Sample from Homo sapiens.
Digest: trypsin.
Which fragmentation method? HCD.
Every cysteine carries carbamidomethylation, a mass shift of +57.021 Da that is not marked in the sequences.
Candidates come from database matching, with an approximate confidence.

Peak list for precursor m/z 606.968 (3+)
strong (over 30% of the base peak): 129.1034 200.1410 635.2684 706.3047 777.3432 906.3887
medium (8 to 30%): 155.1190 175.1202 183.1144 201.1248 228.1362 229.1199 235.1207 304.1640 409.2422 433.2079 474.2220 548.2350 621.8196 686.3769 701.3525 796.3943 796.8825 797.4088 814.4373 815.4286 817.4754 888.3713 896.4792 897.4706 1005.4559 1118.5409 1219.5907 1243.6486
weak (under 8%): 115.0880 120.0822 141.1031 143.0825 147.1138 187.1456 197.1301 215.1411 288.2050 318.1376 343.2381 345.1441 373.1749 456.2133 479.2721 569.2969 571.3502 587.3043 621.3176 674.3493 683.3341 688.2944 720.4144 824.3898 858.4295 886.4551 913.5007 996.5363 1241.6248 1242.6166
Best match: (+42.01)-RICKTIVEAASDEER, 0.90
Theoretical neutral mass: 1817.8942 Da
Share of listed intensity explained: 49%
Bond coverage: 12 of 14
Source protein: Histone PARylation factor 1 (HPF1, Q9NWY4)
Residues: 250-264
Neutral mass: 1817.882 Da
Peaks accounted for: 635.2684 y(5), 706.3047 y(6), 777.3432 y(7), 906.3887 y(8), 1005.4559 y(9), 433.2079 y(3), 548.2350 y(4), 304.1640 y(2), 1219.5907 y(11), 175.1202 y(1), 888.3713 y(8)-H2O, 1118.5409 y(10), 229.1199 internal VE, 201.1248 internal VE-CO, 215.1411 internal TI, 197.1301 internal TI-H2O, 674.3493 y(12)++, 143.0825 internal AA, 343.2381 internal KTI, 115.0880 internal AA-CO, 345.1441 y(6)-NH3++, 187.1456 internal TI-CO, 688.2944 y(6)-H2O, 318.1376 y(5)++